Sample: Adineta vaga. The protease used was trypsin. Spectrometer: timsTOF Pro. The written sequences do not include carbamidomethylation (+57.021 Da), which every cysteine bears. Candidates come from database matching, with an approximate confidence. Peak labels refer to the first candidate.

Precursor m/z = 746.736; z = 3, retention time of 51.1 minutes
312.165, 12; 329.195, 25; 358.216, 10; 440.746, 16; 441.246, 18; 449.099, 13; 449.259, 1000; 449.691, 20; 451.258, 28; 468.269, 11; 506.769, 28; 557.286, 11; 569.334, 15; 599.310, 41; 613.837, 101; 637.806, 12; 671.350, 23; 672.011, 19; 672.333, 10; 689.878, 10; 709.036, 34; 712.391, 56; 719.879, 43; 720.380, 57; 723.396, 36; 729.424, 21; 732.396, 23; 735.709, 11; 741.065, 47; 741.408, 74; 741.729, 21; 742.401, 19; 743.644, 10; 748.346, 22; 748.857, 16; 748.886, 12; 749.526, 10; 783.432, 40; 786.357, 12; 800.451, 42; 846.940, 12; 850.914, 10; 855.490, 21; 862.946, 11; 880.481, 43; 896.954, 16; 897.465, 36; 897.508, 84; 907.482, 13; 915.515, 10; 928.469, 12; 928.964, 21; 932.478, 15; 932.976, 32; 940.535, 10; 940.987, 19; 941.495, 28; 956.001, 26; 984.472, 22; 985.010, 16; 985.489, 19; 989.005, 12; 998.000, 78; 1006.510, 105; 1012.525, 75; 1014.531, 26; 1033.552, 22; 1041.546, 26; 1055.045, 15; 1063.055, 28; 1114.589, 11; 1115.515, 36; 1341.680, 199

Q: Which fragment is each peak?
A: y3 329.195, y6 729.424, y17++ 940.987, y18++ 1006.510, y19++ 1063.055, b3 358.216, b7 800.451, b8 897.508, b8++ 449.259, b9 1012.525, b9++ 506.769, b10++ 557.286, b11++ 613.837, b12 1341.680, b12++ 671.350, b13++ 719.879, y3-NH3 312.165, y4-NH3 468.269, y5-NH3 599.310, y6-NH3 712.391, y16-NH3++ 896.954, y17-NH3++ 932.478, y18-NH3++ 998.000, b7-NH3 783.432, b8-NH3 880.481, b8-NH3++ 440.746, precursor-NH3+++ 741.065, b8-NH3++ M+1 441.246, b13++ M+1 720.380, y17-NH3++ M+1 932.976, y17++ M+1 941.495

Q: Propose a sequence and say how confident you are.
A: IIMATNRPDTLDPALMRPGR [99%]

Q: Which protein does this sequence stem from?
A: AAA+ ATPase domain-containing protein (EDS130_LOCUS9063, A0A813YN29, Adineta ricciae), residues 286 to 305 (other genes whose proteins hold it: 7).

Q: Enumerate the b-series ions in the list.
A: b3, b7, b8, b9, b10, b11, b12 and b13.